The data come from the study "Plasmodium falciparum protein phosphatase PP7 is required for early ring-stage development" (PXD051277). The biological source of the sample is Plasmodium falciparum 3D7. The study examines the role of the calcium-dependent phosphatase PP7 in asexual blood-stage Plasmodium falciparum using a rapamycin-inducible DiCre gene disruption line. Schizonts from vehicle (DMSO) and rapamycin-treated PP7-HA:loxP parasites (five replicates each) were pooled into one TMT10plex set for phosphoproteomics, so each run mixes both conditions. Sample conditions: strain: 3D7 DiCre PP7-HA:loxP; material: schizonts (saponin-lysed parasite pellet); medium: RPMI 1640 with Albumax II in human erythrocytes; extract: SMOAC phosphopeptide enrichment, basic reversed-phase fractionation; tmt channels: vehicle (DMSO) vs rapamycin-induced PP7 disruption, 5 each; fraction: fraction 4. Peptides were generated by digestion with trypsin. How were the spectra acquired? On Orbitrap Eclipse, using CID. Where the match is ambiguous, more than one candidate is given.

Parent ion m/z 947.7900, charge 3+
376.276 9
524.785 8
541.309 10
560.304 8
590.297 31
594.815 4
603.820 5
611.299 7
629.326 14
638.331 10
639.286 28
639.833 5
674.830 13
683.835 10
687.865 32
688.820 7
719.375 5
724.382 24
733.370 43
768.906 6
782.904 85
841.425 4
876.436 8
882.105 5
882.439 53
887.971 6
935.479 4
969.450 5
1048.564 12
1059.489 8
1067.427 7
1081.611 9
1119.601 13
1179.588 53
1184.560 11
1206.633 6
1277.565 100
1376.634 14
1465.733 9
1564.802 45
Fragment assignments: y1+ +K(tmt) 376.28; y6+ 1067.43; y8+ +PL 1277.57; y8++ 639.29; y9+ +V 1376.63; y9++ 688.82; y16++ 1059.49; b3+ +(tmt)-HED 611.30; b4+ +I 724.38; b6+ +PN 935.48; b7+ +I 1048.56; b7++ 524.79; b8+ +A 1119.60; b8++ 560.30; b9+ +S 1206.63; b9++ 603.82; b10++ +C(cam) 683.84; b11+ +V 1465.73; b11++ 733.37; b12+ +V 1564.80; b12++ 782.90; b14++ +PL 887.97; y6-H3PO4+ 969.45; y8-H3PO4+ 1179.59; y8-H3PO4++ 590.30; y9-H3PO4++ 639.83; b9-H2O++ 594.82; b10-H2O++ 674.83; b19-H3PO4++ 1184.56
Suggested sequence: (tmt)-HEDIPNIASC(cam)VVPLS(ph)DES(ph)LK(tmt)
Certainty: high, 99%
Modifications: a TMT 6/10/11-plex tag on the N-terminus, carbamidomethylation on C10, phosphorylation on S15, phosphorylation on S18 and a TMT 6/10/11-plex tag on K20 | Molecular formula: C111[13C]8H197N27[15N]2O44P2S | Error: +0.3 ppm | Observed mass: 2840.348 Da